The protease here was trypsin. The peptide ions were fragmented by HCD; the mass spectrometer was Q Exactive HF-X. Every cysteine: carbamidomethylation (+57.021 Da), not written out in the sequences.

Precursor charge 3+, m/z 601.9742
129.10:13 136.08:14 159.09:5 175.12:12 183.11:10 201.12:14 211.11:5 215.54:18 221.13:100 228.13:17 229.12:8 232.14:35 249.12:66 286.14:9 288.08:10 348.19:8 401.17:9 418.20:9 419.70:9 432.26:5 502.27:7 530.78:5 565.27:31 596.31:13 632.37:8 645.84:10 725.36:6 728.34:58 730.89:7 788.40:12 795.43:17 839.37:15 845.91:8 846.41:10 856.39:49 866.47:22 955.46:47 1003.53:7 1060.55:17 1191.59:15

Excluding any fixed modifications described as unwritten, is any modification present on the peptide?
Yep: deamidation on N3.

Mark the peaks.
136.08: imm Y
175.12: y1
201.12: a2
211.11: b2-H2O
229.12: b2
286.14: N(+0.98)GL internal
288.08: DN(+0.98)G internal
401.17: b4
432.26: y4
502.27: y9++
530.78: y10++
596.31: y11++
632.37: y6
645.84: y12++
730.89: y14++
788.40: y15++
795.43: y7
845.91: y16++
846.41: y16++ 13C
866.47: y8
1003.53: y9
1060.55: y10
1191.59: y11

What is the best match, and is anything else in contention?
LDN(+0.98)GLVMGHAYTVTGVR
Match confidence: high

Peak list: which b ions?
b2 and b4.

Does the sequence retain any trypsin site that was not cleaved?
None present.

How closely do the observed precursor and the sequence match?
The error is +1.2 ppm, given a calculated m/z of 601.9734.